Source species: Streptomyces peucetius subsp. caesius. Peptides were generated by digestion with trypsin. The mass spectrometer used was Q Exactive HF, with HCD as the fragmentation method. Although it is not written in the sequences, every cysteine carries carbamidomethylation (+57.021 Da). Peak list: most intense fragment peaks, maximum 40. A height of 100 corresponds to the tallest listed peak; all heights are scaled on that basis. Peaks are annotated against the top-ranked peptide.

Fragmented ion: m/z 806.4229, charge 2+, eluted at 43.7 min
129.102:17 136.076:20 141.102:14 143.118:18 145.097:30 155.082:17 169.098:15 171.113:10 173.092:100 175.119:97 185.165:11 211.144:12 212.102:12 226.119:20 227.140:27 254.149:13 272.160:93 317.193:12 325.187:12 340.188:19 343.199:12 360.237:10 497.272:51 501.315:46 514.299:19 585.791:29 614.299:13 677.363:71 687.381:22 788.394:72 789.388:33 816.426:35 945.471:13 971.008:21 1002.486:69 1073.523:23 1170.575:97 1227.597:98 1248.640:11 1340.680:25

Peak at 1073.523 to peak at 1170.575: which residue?
The gap equals 97.052 and corresponds to proline (P), which has a residue mass of 97.053.

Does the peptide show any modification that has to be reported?
No modifications to list.

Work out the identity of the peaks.
173.09 [b2] | 1227.60 [y13] | 1170.58 [y12] | 175.12 [y1] | 272.16 [b3] | 1002.49 [y10] | 501.32 [y5] | 816.43 [y8] | 145.10 [a2] | 585.79 [y12^2] | 1340.68 [y14] | 1073.52 [y11] | 687.38 [y7] | 226.12 [internal GPA] | 143.12 [internal AV-CO] | 155.08 [b2-H2O] | 169.10 [internal PA] | 141.10 [internal PA-CO] | 614.30 [y13^2] | 945.47 [y9] | 254.15 [b3-H2O] | 317.19 [y3] | 171.11 [internal AV]

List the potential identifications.
#1 TAVLGPAGEEADALAAR - 0.99

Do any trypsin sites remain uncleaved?
Zero.

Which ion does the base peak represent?
The identity of the m/z 173.092 peak is b2: the first 2 residues (TA), charge 1+.

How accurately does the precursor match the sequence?
Computed m/z 806.4205, giving +3.0 ppm error.

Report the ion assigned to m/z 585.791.
Assignment for m/z 585.791: y12^2, i.e. the last 12 residues (PAGEEADALAAR), charge 2+.